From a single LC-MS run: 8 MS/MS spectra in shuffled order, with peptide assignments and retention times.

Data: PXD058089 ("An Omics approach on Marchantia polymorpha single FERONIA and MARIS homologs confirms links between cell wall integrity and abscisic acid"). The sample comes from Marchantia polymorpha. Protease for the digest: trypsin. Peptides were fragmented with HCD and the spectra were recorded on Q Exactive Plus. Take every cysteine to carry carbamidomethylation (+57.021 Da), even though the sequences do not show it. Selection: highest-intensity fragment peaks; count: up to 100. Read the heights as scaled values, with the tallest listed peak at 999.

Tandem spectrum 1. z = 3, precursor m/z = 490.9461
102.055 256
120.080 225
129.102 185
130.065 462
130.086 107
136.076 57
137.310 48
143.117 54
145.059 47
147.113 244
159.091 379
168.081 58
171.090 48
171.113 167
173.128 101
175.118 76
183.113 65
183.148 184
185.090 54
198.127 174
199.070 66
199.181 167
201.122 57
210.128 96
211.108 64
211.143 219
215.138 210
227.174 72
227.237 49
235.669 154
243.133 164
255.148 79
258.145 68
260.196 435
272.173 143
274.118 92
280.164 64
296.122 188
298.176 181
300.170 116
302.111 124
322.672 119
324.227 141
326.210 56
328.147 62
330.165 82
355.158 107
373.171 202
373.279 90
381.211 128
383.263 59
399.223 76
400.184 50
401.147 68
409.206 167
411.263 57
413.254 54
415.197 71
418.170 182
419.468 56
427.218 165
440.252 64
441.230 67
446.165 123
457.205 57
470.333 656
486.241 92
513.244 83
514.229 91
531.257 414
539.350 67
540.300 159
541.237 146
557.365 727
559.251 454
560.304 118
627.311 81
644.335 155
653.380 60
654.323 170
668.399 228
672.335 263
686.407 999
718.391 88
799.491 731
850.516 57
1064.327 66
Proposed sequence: LGSDWLLESPILK
Reliability: confident, 99%
Matched peaks: 102.055 imm. E | 129.102 y1-H2O+ | 130.086 y1-NH3+ | 143.117 a2+ | 147.113 y1+ | 159.091 imm. W | 171.113 b2+ | 183.148 internal PI-CO | 185.090 internal SP | 199.181 internal LL-CO | 211.143 internal PI | 215.138 internal LE-CO | 227.174 internal LL | 235.669 y4++ | 243.133 internal LE | 258.145 b3+ | 260.196 y2+ | 272.173 internal WL-CO | 274.118 internal DW-CO | 280.164 internal SPI-H2O | 298.176 internal SPI | 300.170 internal WL | 302.111 internal DW | 324.227 internal PIL | 330.165 internal LES | 355.158 b4-H2O+ | 373.171 b4+ | 373.279 y3+ | 411.263 internal SPIL | 413.254 internal WLL | 415.197 internal DWL | 427.218 internal LESP | 446.165 internal GSDW | 470.333 y4+ | 531.257 a5+ | 539.350 y5-H2O+ | 541.237 b5-H2O+ | 557.365 y5+ | 559.251 b5+ | 644.335 a6+ | 654.323 b6-H2O+ | 668.399 y6-H2O+ | 672.335 b6+ | 686.407 y6+ | 799.491 y7+
Elution time: 91.7 minutes

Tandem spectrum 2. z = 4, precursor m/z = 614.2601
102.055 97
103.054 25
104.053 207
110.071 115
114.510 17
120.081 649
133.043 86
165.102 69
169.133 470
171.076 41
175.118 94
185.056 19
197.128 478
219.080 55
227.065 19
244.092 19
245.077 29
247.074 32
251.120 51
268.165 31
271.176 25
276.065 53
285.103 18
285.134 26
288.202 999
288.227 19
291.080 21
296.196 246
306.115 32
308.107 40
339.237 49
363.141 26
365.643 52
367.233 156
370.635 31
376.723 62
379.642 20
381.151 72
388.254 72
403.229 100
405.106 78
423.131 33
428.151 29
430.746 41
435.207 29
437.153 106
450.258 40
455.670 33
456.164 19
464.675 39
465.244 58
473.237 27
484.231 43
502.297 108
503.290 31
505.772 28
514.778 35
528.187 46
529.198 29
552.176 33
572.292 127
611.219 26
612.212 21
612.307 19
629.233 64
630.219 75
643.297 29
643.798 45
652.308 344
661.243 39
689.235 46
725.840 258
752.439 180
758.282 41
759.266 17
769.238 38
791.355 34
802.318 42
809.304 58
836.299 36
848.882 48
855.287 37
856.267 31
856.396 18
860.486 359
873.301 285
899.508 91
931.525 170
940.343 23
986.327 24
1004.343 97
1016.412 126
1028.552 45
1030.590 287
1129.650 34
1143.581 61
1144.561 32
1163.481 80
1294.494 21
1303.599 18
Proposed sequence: NEHM(ox)TEDMFCDEFHLVDLR
Reliability: confident, 99%
Matched peaks: 102.055 imm. E | 104.053 imm. M | 110.071 imm. H | 120.081 imm. F | 133.043 imm. C(cam) | 175.118 y1+ | 219.080 internal DM-CO | 227.065 b2-NH3+ | 244.092 b2+ | 245.077 internal ED | 247.074 internal DM | 271.176 y2-NH3+ | 276.065 internal CD | 285.103 internal HM(ox) | 285.134 internal FH | 288.202 y2+ | 306.115 b5-H2O++ | 308.107 internal FC | 363.141 b3-H2O+ | 370.635 b6-H2O++ | 376.723 y6++ | 379.642 b6++ | 381.151 b3+ | 403.229 y3+ | 405.106 internal CDE | 423.131 internal FCD | 428.151 b7-H2O++ | 435.207 y10+++ | 437.153 b7++ | 450.258 y7++ | 465.244 internal HLVD | 484.231 y11+++ | 502.297 y4+ | 505.772 y8-H2O++ | 514.778 y8++ | 528.187 b4+ | 552.176 internal FCDE | 572.292 y9++ | 611.219 b5-H2O+ | 612.212 b5-NH3+ | 629.233 b5+ | 643.297 y10-H2O++ | 643.798 y10-NH3++ | 652.308 y10++ | 725.840 y11++ | 752.439 y6+ | 758.282 b6+ | 791.355 y12++ | 809.304 b7-CH4SO+ | 848.882 y13++ | 855.287 b7-H2O+ | 873.301 b7+ | 899.508 y7+ | 940.343 b8-CH4SO+ | 986.327 b8-H2O+ | 1004.343 b8+ | 1028.552 y8+ | 1143.581 y9+ | 1303.599 y10+
Elution time: 84.0 minutes

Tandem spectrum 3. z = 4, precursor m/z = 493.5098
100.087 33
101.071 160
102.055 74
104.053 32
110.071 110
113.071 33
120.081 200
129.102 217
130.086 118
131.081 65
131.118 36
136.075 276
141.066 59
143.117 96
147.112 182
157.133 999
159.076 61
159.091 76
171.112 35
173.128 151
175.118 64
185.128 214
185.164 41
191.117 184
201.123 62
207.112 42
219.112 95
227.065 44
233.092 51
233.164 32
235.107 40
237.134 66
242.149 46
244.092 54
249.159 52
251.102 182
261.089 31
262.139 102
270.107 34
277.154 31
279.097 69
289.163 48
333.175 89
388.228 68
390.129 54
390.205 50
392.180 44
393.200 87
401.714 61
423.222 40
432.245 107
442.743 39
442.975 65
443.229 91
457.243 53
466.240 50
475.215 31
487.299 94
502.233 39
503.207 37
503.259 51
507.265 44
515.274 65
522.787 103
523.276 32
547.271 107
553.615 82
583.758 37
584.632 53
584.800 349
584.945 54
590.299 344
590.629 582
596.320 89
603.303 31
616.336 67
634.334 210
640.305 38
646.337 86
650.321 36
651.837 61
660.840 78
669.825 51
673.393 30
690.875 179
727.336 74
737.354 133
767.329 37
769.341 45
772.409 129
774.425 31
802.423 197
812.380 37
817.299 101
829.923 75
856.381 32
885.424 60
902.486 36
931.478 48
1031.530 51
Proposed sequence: ALQDYLVHEQKVDVADK
Reliability: confident, 99%
Matched peaks: 101.071 imm. Q | 102.055 imm. E | 110.071 imm. H | 129.102 y1-H2O+ | 130.086 y1-NH3+ | 136.075 imm. Y | 143.117 internal VA-CO | 147.112 y1+ | 157.133 a2+ | 171.112 internal VA | 185.128 b2+ | 237.134 internal VH | 242.149 internal LQ | 244.092 internal QD | 249.159 internal YL-CO | 251.102 internal DY-CO | 262.139 y2+ | 277.154 internal YL | 279.097 internal DY | 333.175 y3+ | 390.205 y10+++ | 392.180 internal DYL | 423.222 y11+++ | 432.245 y4+ | 442.743 y8-H2O++ | 443.229 y8-NH3++ | 507.265 y9-H2O++ | 515.274 y13+++ | 547.271 y5+ | 553.615 y14+++ | 584.800 y10++ | 590.299 b10-H2O++ | 634.334 y11++ | 646.337 y6+ | 690.875 y12++ | 772.409 y13++ | 774.425 y7+ | 829.923 y14++ | 885.424 y15-NH3++ | 902.486 y8+ | 1031.530 y9+
Elution time: 66.4 minutes

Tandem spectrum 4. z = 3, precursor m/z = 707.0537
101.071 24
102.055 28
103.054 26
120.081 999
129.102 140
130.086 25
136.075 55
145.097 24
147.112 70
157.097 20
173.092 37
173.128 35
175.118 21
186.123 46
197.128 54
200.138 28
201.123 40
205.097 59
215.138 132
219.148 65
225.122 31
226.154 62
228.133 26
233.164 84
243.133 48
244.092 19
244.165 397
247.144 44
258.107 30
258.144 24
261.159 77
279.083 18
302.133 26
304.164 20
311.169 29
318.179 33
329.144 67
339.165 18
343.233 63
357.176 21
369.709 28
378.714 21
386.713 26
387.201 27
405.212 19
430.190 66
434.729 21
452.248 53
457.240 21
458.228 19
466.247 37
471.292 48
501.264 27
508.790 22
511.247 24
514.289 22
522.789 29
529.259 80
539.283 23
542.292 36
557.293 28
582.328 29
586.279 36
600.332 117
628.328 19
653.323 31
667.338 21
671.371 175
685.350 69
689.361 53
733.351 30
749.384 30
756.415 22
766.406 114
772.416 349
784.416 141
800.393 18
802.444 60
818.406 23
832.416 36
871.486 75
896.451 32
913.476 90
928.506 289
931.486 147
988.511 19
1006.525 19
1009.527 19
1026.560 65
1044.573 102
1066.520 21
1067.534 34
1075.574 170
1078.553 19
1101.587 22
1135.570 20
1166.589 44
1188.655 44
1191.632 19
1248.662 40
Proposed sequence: EIGKENIFLFGVTAEQVPK
Reliability: confident, 99%
Matched peaks: 101.071 imm. Q | 102.055 a1+ | 120.081 imm. F | 129.102 y1-H2O+ | 130.086 y1-NH3+ | 145.097 internal TA-CO | 147.112 y1+ | 157.097 internal GV | 173.092 internal TA | 173.128 internal VT-CO | 186.123 internal GK | 197.128 internal VP | 200.138 internal NI-CO | 201.123 internal VT | 205.097 internal FG | 215.138 a2+ | 225.122 b2-H2O+ | 226.154 y2-H2O+ | 228.133 internal NI | 233.164 internal IF-CO | 243.133 b2+ | 244.092 internal EN | 244.165 y2+ | 258.107 internal EQ | 258.144 internal KE | 261.159 internal IF | 302.133 internal TAE | 304.164 internal FGV | 318.179 internal LFG | 329.144 internal AEQ | 339.165 internal ENI-H2O | 343.233 y3+ | 357.176 internal ENI | 386.713 y7++ | 405.212 internal FGVT | 430.190 internal TAEQ | 457.240 b8-H2O++ | 466.247 b8++ | 471.292 y4+ | 522.789 b9++ | 539.283 b5-H2O+ | 557.293 b5+ | 582.328 y5-H2O+ | 600.332 y5+ | 653.323 b6-H2O+ | 671.371 y6+ | 766.406 b7-H2O+ | 772.416 y7+ | 784.416 b7+ | 871.486 y8+ | 913.476 b8-H2O+ | 928.506 y9+ | 931.486 b8+ | 1026.560 b9-H2O+ | 1044.573 b9+ | 1075.574 y10+ | 1188.655 y11+ | 1191.632 b10+ | 1248.662 b11+
Elution time: 85.6 minutes

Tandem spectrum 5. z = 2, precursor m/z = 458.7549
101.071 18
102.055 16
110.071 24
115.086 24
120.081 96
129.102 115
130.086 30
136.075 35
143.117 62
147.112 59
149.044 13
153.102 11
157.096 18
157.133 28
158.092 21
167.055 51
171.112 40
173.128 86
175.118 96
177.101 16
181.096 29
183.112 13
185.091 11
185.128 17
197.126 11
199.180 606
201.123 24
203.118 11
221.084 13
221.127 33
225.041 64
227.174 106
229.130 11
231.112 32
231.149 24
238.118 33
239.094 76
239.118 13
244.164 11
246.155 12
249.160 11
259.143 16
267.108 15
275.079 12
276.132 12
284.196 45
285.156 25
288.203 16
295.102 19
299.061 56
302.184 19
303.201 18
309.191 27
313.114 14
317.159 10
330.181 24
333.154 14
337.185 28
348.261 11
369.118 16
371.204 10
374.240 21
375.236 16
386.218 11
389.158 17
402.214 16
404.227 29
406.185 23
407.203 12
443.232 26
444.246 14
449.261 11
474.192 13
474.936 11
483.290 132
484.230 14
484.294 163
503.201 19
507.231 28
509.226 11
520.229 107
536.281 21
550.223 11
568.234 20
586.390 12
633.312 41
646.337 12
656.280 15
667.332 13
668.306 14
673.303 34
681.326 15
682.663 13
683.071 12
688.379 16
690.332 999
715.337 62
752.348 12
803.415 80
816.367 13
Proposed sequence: LIGLNCAR
Reliability: confident, 99%
Matched peaks: 143.117 internal IG-CO | 158.092 y1-NH3+ | 171.112 internal IG | 175.118 y1+ | 199.180 a2+ | 227.174 b2+ | 229.130 y2-NH3+ | 246.155 y2+ | 275.079 internal NC | 284.196 b3+ | 285.156 internal GLN | 317.159 y5++ | 389.158 y3-NH3+ | 402.214 y7++ | 406.185 y3+ | 503.201 y4-NH3+ | 520.229 y4+ | 633.312 y5+ | 673.303 y6-NH3+ | 690.332 y6+ | 803.415 y7+
Elution time: 48.4 minutes

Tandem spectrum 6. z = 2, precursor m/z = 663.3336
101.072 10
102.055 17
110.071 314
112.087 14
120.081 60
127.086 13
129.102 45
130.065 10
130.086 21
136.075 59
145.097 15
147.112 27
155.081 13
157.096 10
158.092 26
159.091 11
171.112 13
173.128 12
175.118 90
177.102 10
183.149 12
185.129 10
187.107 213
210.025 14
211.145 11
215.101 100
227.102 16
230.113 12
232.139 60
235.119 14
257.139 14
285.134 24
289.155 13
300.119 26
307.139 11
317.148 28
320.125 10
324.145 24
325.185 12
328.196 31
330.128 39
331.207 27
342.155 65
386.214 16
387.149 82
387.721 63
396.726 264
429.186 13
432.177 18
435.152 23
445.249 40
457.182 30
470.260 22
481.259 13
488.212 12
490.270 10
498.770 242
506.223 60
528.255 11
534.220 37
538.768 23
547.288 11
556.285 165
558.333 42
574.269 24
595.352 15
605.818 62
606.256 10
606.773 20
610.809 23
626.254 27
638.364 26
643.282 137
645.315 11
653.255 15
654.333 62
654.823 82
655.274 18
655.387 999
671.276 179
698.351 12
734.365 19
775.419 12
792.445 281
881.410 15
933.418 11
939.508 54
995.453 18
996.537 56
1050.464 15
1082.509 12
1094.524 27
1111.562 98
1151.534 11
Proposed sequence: DVDGFHPLNVGR
Reliability: confident, 99%
Matched peaks: 110.071 imm. H | 112.087 imm. R-NH3 | 120.081 imm. F | 129.102 internal VG-CO | 157.096 internal VG | 158.092 y1-NH3+ | 175.118 y1+ | 183.149 internal PL-CO | 187.107 a2+ | 211.145 internal PL | 215.101 b2+ | 232.139 y2+ | 235.119 internal HP | 257.139 internal FH-CO | 285.134 internal FH | 320.125 internal DGF | 325.185 internal PLN | 328.196 y6++ | 330.128 b3+ | 331.207 y3+ | 342.155 internal GFH | 387.149 b4+ | 396.726 y7++ | 445.249 y4+ | 457.182 internal DGFH | 470.260 y8++ | 498.770 y9++ | 506.223 a5+ | 534.220 b5+ | 556.285 y10++ | 558.333 y5+ | 605.818 y11++ | 638.364 y6-NH3+ | 643.282 a6+ | 654.823 parent-NH3++ | 655.387 y6+ | 671.276 b6+ | 775.419 y7-NH3+ | 792.445 y7+ | 881.410 b8+ | 939.508 y8+ | 995.453 b9+ | 996.537 y9+ | 1094.524 b10+ | 1111.562 y10+ | 1151.534 b11+
Elution time: 64.8 minutes

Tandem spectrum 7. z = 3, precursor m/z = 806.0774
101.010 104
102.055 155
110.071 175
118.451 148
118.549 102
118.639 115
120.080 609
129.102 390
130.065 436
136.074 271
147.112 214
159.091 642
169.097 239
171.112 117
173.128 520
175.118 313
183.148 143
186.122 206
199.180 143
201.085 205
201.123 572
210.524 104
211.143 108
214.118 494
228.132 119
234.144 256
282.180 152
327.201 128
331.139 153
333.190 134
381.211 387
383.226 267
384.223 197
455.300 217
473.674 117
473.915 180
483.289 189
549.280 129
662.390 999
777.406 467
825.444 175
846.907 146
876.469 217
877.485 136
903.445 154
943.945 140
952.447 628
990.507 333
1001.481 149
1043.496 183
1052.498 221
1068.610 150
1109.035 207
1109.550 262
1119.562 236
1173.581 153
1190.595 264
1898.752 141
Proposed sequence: GGVLGVADGVSGWAAENVDPALFSK
Reliability: confident, 99%
Matched peaks: 102.055 imm. E | 120.080 imm. F | 129.102 y1-H2O+ | 147.112 y1+ | 159.091 imm. W | 169.097 internal PA | 171.112 internal LG | 186.122 a3+ | 201.085 internal AE | 214.118 b3+ | 228.132 internal GVA | 234.144 y2+ | 282.180 internal PAL | 327.201 b4+ | 331.139 internal SGW | 381.211 y3+ | 384.223 b5+ | 483.289 b6+ | 662.390 y6+ | 777.406 y7+ | 825.444 b10+ | 876.469 y8+ | 990.507 y9+ | 1119.562 y10+ | 1173.581 y11-NH3+ | 1190.595 y11+
Elution time: 94.5 minutes

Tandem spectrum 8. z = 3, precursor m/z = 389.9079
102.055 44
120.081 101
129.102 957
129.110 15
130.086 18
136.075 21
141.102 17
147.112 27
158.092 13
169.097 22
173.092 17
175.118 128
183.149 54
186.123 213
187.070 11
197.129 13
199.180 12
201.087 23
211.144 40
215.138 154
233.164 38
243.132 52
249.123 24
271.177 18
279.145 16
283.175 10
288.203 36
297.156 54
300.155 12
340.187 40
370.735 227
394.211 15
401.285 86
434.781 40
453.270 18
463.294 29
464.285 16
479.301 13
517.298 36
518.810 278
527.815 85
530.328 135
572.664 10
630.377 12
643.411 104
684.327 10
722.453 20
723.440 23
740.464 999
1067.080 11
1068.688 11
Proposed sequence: IEGKPLELLR
Reliability: confident, 99%
Matched peaks: 102.055 imm. E | 158.092 y1-NH3+ | 175.118 y1+ | 183.149 internal PL-CO | 186.123 internal GK | 187.070 internal EG | 211.144 internal PL | 215.138 a2+ | 243.132 b2+ | 271.177 y2-NH3+ | 283.175 internal GKP | 288.203 y2+ | 300.155 b3+ | 340.187 internal PLE | 370.735 y6++ | 401.285 y3+ | 434.781 y7++ | 453.270 internal PLEL | 463.294 y8++ | 518.810 y9-H2O++ | 527.815 y9++ | 530.328 y4+ | 643.411 y5+ | 722.453 y6-H2O+ | 723.440 y6-NH3+ | 740.464 y6+
Elution time: 61.1 minutes